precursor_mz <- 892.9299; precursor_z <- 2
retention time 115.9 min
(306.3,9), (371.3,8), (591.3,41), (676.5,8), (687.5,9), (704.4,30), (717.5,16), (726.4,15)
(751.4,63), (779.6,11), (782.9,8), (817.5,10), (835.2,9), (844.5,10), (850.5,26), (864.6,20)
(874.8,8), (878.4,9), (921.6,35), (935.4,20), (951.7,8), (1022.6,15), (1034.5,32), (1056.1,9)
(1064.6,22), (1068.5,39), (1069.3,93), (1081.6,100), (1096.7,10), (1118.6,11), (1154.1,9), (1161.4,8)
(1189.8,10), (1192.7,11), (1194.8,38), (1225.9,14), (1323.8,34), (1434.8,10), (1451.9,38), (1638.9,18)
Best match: [Carbamidomethyl]-YLQEIC[Carbamidomethyl]AVDQDFVK
Estimated confidence: 75%
Lower-ranked matches: something unlisted - 25%
Peak labels: a2 at 306.3, b4 at 591.3, a5 at 676.5, b5-NH3 at 687.5, b5 at 704.4, y12-H2O++ at 717.5, y12++ at 726.4, y6 at 751.4, y13++ at 782.9, y7 at 850.5, b6 at 864.6, y8 at 921.6, b7 at 935.4, b8 at 1034.5, y9-NH3 at 1064.6, y9 at 1081.6, y10 at 1194.8, y11 at 1323.8, y12-NH3 at 1434.8, y12 at 1451.9, b13 at 1638.9

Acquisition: This one is from Staphylococcus aureus subsp. aureus str. Newman. Enzyme: trypsin. Spectra were acquired by CID fragmentation. Fragments were measured at unit resolution, so match them within 0.5 m/z.